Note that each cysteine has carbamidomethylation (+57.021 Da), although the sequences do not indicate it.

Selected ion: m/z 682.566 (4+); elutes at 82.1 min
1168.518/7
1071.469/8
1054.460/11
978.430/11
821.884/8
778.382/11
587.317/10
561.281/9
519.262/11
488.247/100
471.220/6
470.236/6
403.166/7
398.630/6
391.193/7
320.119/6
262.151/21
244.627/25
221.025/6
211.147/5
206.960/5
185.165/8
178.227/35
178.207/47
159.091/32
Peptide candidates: {"YFIHYSGWNK[+114.0429]NWDEWVPESR": "90%"}
Modifications: a diglycine remnant of ubiquitin on K10; Monoisotopic mass: 2726.2302 Da; Explained intensity: 54%; Bonds covered: 6 of 19; Protein: Isoform 2 of Mortality factor 4-like protein 1 (MORF4L1, Q9UBU8-2); Protein's organism: Homo sapiens; Observed mass: 2726.235 Da
Labelled peaks:
- immonium W, 159.091
- y(4)++, 244.627
- y(2), 262.151
- y(3), 391.193
- y(4)-H2O, 470.236
- y(4)-NH3, 471.220
- y(4), 488.247
- b(4), 561.281
- y(5), 587.317
- b(9), 1168.518

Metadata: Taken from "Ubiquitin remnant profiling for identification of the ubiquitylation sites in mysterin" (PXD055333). Sample species: Homo sapiens. Sample conditions: strain: HEK293T; material: cells; genotype: mysterin ATPase mutant (K2426A/K2775A) overexpression; extract: K-ε-GG ubiquitin remnant peptide enrichment. Digestion was done with trypsin. Setup: Orbitrap Fusion Lumos, HCD.